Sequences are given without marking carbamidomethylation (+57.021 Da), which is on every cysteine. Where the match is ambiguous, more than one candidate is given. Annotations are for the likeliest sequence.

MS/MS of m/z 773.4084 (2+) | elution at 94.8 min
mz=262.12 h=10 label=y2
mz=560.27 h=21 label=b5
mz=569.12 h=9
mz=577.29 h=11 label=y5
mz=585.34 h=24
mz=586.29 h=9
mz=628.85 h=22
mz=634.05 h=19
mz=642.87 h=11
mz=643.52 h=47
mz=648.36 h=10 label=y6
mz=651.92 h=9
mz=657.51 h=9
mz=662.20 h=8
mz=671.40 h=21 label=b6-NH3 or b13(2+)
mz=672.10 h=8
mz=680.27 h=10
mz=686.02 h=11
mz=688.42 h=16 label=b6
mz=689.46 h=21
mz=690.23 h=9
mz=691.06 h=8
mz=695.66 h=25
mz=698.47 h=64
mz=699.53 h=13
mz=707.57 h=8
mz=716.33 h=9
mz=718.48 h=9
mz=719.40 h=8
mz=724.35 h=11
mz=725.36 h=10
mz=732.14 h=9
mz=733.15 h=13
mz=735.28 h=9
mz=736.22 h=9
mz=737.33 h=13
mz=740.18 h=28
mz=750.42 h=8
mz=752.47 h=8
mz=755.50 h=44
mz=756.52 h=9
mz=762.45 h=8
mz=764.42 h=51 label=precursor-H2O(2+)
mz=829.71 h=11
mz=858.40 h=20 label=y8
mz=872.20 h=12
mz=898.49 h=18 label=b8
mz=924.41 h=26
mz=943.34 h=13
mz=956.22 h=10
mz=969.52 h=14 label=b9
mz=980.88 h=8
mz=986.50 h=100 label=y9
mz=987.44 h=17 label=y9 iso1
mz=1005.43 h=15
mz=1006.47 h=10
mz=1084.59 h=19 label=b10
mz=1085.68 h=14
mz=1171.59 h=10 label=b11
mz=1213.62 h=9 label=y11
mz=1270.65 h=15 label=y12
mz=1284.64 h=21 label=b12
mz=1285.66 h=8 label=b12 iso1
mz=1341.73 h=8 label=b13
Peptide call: FQGQVKPIADSLGW (99%)
Molecular formula: C72H108N18O20 | Calculated mass: 1544.7987 Da | Mass error: +2.3 ppm | Explained intensity: 37% | Backbone bonds with an ion: 10 of 13 | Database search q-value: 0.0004 | Source protein: Glutamyl aminopeptidase (ENPEP, Q07075) | Precursor neutral mass: 1544.802 Da

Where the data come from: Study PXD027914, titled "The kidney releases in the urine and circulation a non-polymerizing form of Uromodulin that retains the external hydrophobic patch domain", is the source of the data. The biological material was derived from Homo sapiens. Experimental condition: method: Orbitrap Fusion Lumos, chymotrypsin digest, CID. The proteins had been digested by chymotrypsin. How were the ions fragmented? By CID. Fragment m/z values are accurate only to about 0.5.